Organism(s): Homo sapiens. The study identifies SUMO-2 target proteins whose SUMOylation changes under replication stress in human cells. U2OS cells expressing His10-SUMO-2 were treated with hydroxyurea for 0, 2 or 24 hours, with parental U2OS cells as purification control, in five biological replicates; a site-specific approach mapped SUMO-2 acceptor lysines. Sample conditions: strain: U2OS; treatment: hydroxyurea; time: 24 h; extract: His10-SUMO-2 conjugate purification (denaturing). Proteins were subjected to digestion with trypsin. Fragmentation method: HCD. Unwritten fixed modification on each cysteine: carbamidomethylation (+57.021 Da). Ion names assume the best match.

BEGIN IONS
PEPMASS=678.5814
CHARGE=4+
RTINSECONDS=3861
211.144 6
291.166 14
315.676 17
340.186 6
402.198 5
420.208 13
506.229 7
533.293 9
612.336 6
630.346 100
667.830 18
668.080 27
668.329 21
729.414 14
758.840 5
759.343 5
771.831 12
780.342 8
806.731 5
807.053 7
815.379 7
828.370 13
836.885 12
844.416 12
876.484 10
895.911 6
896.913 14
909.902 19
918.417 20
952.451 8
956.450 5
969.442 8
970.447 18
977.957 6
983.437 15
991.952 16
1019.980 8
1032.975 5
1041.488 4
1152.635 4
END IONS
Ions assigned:
  291.166 y3
  420.208 y4
  533.293 y5
  630.346 y6
  315.676 y6++
  729.414 y7
  876.484 y8
  1152.635 y10
  844.416 y22+++
  970.447 b8
  780.342 b13++
  836.885 b14++
  918.417 b15++
  991.952 b16++
  1041.488 b17++
  402.198 y4-H2O
  612.336 y6-H2O
  771.831 b13-NH3++
  828.370 b14-NH3++
  909.902 b15-NH3++
  983.437 b16-NH3++
  1032.975 b17-NH3++
  211.144 PL internal
  340.186 PLE internal
Proposed peptide: [Carbamyl]-HLDRGFNSCARSDLYFVPLEGSK (confident)
Mods: carbamylation on the N-terminus
Elemental formula: C118H179N35O37S
Precursor mass error: +1.6 ppm
Explained intensity: 70%
Cleavages seen: 10 of 22
Protein's organism: Homo sapiens